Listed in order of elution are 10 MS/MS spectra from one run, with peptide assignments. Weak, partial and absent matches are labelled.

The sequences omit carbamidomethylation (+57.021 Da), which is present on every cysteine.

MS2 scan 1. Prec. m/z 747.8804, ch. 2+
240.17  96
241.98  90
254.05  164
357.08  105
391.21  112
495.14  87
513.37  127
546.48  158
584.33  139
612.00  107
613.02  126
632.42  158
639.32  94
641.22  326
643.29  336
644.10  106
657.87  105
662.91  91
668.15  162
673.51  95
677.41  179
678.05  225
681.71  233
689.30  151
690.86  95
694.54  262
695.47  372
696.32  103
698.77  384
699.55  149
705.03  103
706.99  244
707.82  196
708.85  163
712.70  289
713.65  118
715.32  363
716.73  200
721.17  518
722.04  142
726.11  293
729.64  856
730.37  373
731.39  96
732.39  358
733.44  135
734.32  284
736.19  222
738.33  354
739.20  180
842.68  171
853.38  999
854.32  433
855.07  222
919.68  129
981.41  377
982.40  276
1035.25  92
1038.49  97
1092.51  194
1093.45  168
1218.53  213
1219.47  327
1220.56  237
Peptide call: ASIIQKPDSYDEK selected as M+1
How sure: secure
Molecular formula: C65H104N16O24
Source protein: Pyridine nucleotide-disulfide oxidoreductase (B2M23_07650, A0AAC9QTB7)
Location: 60-72
Peak identities:
853.38  y7 or b8
981.41  y8
738.33  p-H2O++
641.22  y5
982.40  y8 isotope
1218.53  b11
254.05  b3-H2O
513.37  b5
391.21  y3
612.00  y10++
495.14  b5-H2O

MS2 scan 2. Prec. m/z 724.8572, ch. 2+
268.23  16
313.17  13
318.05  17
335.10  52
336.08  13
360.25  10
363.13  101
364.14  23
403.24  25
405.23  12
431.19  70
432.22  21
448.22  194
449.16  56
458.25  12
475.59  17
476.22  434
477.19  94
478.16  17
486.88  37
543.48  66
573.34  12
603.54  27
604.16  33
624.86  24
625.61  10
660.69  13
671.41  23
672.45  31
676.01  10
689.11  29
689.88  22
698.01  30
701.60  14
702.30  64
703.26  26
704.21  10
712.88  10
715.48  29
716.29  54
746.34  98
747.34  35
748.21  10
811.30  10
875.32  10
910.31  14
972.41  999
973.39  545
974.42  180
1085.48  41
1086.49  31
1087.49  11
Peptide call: GAAYIPEPSNCIR selected as M+1
How sure: secure
Molecular formula: C62H98N18O20S
Peak identities:
972.41  y8
973.39  y8 isotope
476.22  b5
448.22  y3
363.13  b4
746.34  y6
477.19  b5 isotope
431.19  y3-NH3
543.48  y9++
702.30  b7
449.16  y3 isotope
335.10  a4
1085.48  y9
486.88  y8++
747.34  y6 isotope
1086.49  y9 isotope
715.48  p-H2O++
703.26  b7 isotope
624.86  y10++
364.14  b4 isotope
432.22  y3-NH3 isotope

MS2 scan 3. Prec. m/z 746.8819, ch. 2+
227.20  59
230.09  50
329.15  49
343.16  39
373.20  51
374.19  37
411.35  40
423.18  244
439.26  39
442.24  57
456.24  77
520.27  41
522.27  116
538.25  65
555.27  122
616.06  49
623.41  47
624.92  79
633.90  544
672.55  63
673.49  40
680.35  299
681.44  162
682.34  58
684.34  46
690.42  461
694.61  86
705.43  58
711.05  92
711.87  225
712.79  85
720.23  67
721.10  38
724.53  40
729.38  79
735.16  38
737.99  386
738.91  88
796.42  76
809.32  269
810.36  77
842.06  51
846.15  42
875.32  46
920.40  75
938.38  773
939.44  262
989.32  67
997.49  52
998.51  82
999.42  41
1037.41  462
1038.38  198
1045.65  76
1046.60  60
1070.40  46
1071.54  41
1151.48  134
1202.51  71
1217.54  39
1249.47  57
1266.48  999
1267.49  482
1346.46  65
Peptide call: LLN[Deamidated]NVEEGTVFEK
How sure: probable
Next best: LLNN[Deamidated]VEEGTVFEK [outside chance]
Localization is not certain.
Molecular formula: C66H105N15O24
Source protein: Rubrerythrin family protein (B2M23_07400, A0AAC9QTN9)
Location: 126-138
Peak identities, assuming the first:
1266.48  y11
938.38  y8
633.90  y11++
1267.49  y11 isotope
1037.41  y9
690.42  y12++
737.99  p-H2O++
680.35  y6
809.32  y7
939.44  y8 isotope
423.18  y3
1038.38  y9 isotope
681.44  y6 isotope
1151.48  y10
555.27  b5
522.27  y4
456.24  b4
810.36  y7 isotope
796.42  b7-NH3
920.40  y8-H2O
538.25  b5-NH3
1346.46  b12
227.20  b2
1249.47  y11-NH3
623.41  y5
1070.40  b10
684.34  b6
1217.54  b11
439.26  b4-NH3

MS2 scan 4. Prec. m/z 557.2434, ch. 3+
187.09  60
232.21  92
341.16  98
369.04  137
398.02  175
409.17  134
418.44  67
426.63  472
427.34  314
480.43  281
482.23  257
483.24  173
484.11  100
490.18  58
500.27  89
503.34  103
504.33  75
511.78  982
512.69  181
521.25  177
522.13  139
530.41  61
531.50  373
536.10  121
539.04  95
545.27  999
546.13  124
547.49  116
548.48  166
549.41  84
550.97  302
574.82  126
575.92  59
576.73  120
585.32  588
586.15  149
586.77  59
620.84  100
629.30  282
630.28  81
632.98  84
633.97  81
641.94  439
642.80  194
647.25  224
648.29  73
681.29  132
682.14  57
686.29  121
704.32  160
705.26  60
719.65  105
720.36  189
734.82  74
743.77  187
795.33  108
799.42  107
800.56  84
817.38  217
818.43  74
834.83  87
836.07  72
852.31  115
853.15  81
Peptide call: EAGELFGLGNCCEGR selected as M+1
How sure: secure
Molecular formula: C67H105N21O25S2
Source protein: DNA polymerase III subunit delta (B2M23_15980, A0AAC9QWA2)
Location: 80-94
Peak identities:
511.78  y9++
585.32  y10++
426.63  y7++
641.94  y11++
550.97  p-H2O+++
629.30  b6-H2O
482.23  b5-H2O
647.25  b6
817.38  b8
521.25  y4
704.32  b7
369.04  b4-H2O
409.17  b8++
681.29  y5
574.82  b11++
852.31  y7
795.33  y6
232.21  y2
500.27  b5
630.28  b6-H2O isotope
853.15  y7 isotope
818.43  b8 isotope
734.82  y13++
648.29  b6 isotope
705.26  b7 isotope
682.14  y5 isotope

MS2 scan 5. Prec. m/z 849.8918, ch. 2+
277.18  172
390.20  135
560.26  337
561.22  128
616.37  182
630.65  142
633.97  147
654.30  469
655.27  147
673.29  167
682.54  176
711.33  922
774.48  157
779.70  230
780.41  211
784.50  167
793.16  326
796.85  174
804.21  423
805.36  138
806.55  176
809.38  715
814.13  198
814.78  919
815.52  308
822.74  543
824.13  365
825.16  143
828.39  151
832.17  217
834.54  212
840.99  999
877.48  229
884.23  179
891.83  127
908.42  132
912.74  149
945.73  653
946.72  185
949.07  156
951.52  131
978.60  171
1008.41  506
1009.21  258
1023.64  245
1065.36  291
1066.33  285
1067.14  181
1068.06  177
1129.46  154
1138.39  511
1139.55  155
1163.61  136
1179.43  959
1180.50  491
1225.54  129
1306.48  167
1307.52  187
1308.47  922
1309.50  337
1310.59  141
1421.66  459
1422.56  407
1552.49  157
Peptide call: IYLENGGFEDSYYK selected as M+1
How sure: secure
Molecular formula: C79H108N16O26
Peak identities:
1179.43  y10
711.33  y12++
1308.47  y11
1138.39  b10
1008.41  y8
1180.50  y10 isotope
1421.66  y12
804.21  y6
1422.56  y12 isotope
560.26  y4
1309.50  y11 isotope
793.16  y13++
1065.36  y9
1009.21  y8 isotope
616.37  b5-NH3
277.18  b2
673.29  b6-NH3
1139.55  b10 isotope
805.36  y6 isotope
390.20  b3
1225.54  b11
561.22  y4 isotope

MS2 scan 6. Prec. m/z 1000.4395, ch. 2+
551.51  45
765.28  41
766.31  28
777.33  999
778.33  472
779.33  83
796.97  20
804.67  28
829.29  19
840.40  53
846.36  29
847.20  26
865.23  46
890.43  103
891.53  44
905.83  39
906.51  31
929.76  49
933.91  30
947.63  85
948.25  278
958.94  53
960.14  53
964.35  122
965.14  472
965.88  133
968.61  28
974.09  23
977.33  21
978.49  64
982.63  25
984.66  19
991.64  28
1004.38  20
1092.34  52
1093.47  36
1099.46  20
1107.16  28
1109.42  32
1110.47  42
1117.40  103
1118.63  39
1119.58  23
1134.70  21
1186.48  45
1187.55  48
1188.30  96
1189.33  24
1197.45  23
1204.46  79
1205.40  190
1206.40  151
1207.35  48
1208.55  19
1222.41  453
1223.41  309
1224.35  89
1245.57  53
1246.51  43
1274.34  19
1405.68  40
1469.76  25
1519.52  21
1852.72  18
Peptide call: STMCNCGALNIPEFQEK selected as M+1
How sure: secure
Molecular formula: C82H131N23O29S3
Peak identities:
777.33  y6
778.33  y6 isotope
1222.41  b11
1223.41  b11 isotope
1205.40  b11-NH3
1206.40  b11-NH3 isotope
890.43  y7
1117.40  y9
947.63  y16-H2O++
1204.46  b11-H2O
840.40  y14++
1245.57  y11
1092.34  b10-NH3
865.23  b8-NH3
891.53  y7 isotope
1246.51  y11 isotope
1405.68  y12
905.83  y15++
1093.47  b10-NH3 isotope
1109.42  b10
1519.52  y13
977.33  b9-H2O
1004.38  y8
1099.46  y9-H2O
1852.72  b16

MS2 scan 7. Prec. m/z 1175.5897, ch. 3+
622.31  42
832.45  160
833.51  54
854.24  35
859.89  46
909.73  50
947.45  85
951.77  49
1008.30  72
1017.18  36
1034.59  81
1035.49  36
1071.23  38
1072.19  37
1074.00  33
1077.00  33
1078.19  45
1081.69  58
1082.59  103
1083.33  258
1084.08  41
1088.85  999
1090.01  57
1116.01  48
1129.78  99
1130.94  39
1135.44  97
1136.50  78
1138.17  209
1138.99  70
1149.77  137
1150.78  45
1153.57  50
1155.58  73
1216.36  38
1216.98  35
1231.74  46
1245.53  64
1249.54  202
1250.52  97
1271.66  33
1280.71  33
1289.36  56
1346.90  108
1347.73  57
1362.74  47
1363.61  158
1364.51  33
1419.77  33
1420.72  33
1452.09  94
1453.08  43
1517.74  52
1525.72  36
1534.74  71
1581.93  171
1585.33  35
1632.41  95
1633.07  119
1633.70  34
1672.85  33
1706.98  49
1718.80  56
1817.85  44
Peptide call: FIPVNDLPSAHTDVTVVNNQINTSDPIMESQK selected as M+1
How sure: probable
Molecular formula: C152H243N41O53S
Peak identities:
1088.85  y30+++
1138.17  b21++
1249.54  y11
1581.93  b29++
832.45  y7
1363.61  y25++
1346.90  b25++
1082.59  y30-H2O+++
1250.52  y11 isotope
1135.44  y10
1632.41  y30++
1452.09  b27++
947.45  y8
1034.59  y9
1136.50  y10 isotope
1081.69  b20++
1718.80  y15
1289.36  b24++
833.51  y7 isotope
1706.98  b16
1362.74  y12
859.89  y15++
1817.85  y16
622.31  y5
1035.49  y9 isotope
1419.77  y26++

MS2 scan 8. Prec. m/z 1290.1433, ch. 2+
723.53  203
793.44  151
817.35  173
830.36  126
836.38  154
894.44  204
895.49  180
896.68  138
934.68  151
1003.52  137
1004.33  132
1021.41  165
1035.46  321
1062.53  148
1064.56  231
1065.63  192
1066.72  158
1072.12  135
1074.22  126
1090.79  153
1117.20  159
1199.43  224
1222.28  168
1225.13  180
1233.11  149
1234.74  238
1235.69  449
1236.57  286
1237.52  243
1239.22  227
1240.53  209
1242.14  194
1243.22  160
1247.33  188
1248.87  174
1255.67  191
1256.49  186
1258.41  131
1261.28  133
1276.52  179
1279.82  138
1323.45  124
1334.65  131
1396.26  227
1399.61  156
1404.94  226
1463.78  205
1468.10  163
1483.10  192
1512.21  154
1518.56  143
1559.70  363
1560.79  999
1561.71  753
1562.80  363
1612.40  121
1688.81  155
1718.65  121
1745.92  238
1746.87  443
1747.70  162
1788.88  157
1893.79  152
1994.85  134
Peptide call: LASENATFGQPEVGLGITAGFGGTQ[Deamidated]R
How sure: uncertain
Peak identities:
1560.79  y16
1561.71  y16 isotope
1235.69  y13
1236.57  y13 isotope
1745.92  y18
1463.78  y15
723.53  y7 or y15-H2O++
895.49  y9
817.35  b8-NH3
1688.81  y17
1334.65  y14

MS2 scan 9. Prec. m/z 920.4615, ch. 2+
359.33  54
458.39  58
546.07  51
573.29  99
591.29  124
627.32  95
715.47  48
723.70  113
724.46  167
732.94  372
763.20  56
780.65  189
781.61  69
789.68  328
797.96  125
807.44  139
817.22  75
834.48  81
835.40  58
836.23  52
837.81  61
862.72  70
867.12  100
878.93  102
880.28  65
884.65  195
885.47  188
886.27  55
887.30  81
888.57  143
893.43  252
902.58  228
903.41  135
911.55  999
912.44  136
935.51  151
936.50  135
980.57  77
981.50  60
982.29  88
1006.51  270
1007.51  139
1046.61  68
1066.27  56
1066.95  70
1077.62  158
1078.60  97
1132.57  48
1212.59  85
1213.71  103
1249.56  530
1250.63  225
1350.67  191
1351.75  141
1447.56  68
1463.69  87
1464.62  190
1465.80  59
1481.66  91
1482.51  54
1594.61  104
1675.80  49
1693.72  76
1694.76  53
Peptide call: DFLNTN[Deamidated]GAAQYADVLVK
How sure: probable
Molecular formula: C82H126N20O28
Peak identities:
911.55  p-H2O++
1249.56  y12
732.94  y14++
789.68  y15++
1006.51  y9
1250.63  y12 isotope
1350.67  y13
1464.62  y14 or b14-NH3
1077.62  y10
935.51  y8
1351.75  y13 isotope
1007.51  y9 isotope
807.44  y7
591.29  b5
1594.61  b15
573.29  b5-H2O or y5
1078.60  y10 isotope
627.32  y6-NH3
1481.66  b14
1463.69  b14-H2O
834.48  b8
887.30  b9-H2O
1693.72  b16
817.22  b8-NH3
458.39  y4
763.20  b7
359.33  y3
1482.51  b14 isotope
1694.76  b16 isotope
1675.80  b16-H2O

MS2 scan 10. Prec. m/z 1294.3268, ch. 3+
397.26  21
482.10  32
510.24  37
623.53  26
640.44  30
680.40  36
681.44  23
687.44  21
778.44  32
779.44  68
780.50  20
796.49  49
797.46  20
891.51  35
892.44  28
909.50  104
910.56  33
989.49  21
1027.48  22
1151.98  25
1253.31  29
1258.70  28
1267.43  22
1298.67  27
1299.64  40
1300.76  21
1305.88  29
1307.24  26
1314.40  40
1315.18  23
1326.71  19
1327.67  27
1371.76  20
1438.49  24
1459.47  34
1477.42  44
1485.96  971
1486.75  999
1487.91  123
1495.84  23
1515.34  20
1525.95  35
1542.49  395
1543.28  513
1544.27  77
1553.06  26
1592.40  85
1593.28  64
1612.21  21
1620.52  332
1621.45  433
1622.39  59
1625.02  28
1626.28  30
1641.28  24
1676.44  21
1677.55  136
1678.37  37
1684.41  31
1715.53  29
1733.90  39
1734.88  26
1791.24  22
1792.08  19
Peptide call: QGLDLLGVIPMDQQVFEYDAYGKPLVTLPEDSTAR selected as M+2
How sure: probable
Molecular formula: C174H272N42O56S
Source protein: AAA family ATPase (B2M23_08370, A0AAC9QU19)
Location: 209-243
Peak identities:
1485.96  y26++
1542.49  y27++
1620.52  y29++
909.50  b9
779.44  b8-NH3
796.49  b8
1314.40  y23++
510.24  b5-NH3
680.40  b7-NH3
891.51  b9-H2O
910.56  b9 isotope
778.44  b8-H2O
640.44  b6
1298.67  y12
1553.06  b28++
1791.24  y32++
397.26  b4-NH3
1371.76  y24++
797.46  b8 isotope
780.50  b8-NH3 isotope

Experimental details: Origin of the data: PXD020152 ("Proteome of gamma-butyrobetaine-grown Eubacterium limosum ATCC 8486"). Sample source (organism): Eubacterium limosum. Recorded for this sample: strain: ATCC 8486; genome: CP019962.1; material: cells; treatment: gamma-butyrobetaine as growth substrate; dose: 50 mM; medium: defined anaerobic low salt medium. Proteins were digested with trypsin. Acquisition instrument: Orbitrap Fusion. Low-resolution MS/MS; allow 0.5 m/z on fragment masses.